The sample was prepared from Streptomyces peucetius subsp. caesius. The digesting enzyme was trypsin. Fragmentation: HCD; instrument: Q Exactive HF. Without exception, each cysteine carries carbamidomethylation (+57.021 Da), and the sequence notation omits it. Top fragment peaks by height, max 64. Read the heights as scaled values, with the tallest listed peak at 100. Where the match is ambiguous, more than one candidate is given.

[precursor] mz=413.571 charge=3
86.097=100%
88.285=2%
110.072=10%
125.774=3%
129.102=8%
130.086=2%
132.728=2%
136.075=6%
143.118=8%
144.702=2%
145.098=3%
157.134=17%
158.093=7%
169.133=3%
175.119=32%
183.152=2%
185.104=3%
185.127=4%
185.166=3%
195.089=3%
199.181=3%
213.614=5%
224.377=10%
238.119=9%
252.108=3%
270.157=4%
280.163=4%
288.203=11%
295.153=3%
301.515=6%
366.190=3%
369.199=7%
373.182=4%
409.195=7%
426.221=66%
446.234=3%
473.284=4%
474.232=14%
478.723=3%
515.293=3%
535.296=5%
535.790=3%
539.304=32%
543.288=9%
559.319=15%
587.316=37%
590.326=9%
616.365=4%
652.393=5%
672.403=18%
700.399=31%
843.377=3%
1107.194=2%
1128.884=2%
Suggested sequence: TRDTLLIGGHR (99%)
Molecular formula: C52H91N19O16 | Explained intensity: 72% | Backbone bonds with an ion: 7 of 10 | Neutral mass: 1237.691 Da | Residues whose order the peaks leave open: T1-D3, G9-H10
Matched peaks:
86.10: imm L/I
110.07: imm H
158.09: y1-NH3
175.12: y1
185.10: y3++
195.09: internal GH
213.61: y4++
252.11: internal GGH
270.16: y5++
295.15: y2-NH3
369.20: y3
373.18: b3
409.20: y4-NH3
426.22: y4
446.23: a4
474.23: b4
539.30: y5
559.32: a5
587.32: b5
652.39: y6
672.40: a6
700.40: b6